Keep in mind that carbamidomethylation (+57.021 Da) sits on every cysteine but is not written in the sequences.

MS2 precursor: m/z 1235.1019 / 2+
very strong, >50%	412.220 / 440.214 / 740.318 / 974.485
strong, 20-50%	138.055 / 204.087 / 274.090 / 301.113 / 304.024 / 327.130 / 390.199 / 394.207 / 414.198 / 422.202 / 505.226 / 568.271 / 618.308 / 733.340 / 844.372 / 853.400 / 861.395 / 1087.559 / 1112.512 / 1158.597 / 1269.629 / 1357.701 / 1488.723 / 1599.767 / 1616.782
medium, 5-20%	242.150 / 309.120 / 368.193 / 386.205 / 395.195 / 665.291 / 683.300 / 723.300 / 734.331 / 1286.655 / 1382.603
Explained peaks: 242.150 = internal IQ, 301.113 = internal QDG, 309.120 = b3-18, 327.130 = b3, 390.199 = y3, 412.220 = a4, 414.198 = internal IQDG, 422.202 = b4-18, 440.214 = b4, 505.226 = y4, 568.271 = b5, 618.308 = y5, 665.291 = b6-18, 683.300 = b6, 723.300 = b7-17, 733.340 = y6, 740.318 = b7, 844.372 = y7-17, 853.400 = b8, 861.395 = y7, 974.485 = y8, 1087.559 = y9, 1112.512 = b10, 1158.597 = y10, 1269.629 = y11-17, 1286.655 = y11, 1357.701 = y12, 1488.723 = y13, 1599.767 = y14-17, 1616.782 = y14
Candidate sequences:
1. (pyro)-QNTIQDGIQMAQAILQDIDNEK (confidence 99%)
PTMs: cyclisation to pyroglutamate on the N-terminus | Calculated mass: 2468.1853 Da | Error: +1.6 ppm | Explained intensity: 82% | Cleavages seen: 17 of 21 | Protein match: DUF1640 domain-containing protein (HCBAA847_2030, A0AAI8MP79) | Taxon: Helicobacter cinaedi

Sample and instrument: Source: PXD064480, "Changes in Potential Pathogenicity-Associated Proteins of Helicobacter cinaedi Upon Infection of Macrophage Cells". Sample organism: Helicobacter cinaedi CCUG 18818 = ATCC BAA-847. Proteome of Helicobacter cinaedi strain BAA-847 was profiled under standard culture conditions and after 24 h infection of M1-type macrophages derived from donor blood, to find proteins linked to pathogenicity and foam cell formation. Recorded for this sample: strain: ATCC BAA-847. The protease used was trypsin. Spectra from Q Exactive HF.